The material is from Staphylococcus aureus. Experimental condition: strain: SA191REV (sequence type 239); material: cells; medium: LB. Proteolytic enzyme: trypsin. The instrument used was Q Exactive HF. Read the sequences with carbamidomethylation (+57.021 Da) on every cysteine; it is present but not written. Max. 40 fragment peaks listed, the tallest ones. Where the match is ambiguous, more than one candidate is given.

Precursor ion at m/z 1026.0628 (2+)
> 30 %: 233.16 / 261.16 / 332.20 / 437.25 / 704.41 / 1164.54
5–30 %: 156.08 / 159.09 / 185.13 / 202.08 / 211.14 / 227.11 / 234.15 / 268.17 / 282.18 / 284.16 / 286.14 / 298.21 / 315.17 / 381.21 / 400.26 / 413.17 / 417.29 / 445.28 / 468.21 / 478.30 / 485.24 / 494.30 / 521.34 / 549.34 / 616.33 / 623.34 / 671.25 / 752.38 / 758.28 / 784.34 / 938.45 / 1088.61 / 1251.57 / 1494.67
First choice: TSISNIYAIGDIVPGLPLAH
Est. probability: 0.90
Other contenders: none close
PTMs: none | Mass error: +0.6 ppm | Matched intensity: 41% | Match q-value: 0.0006 | Measured neutral mass: 2050.111 Da | Residues the ladder does not order: T1-I6, Y7-I9, G10-V13, P14-L16, P17-L18
Annotated peaks:
mz,ion
156.08,y1
227.11,y2
268.17,int PGL
282.18,int PLA
284.16,b3-H2O
286.14,int IGD
315.17,int ISN
437.25,y4
478.30,int PGLPL
485.24,b5-H2O
549.34,int PGLPLA
616.33,b6
704.41,y7
1088.61,y11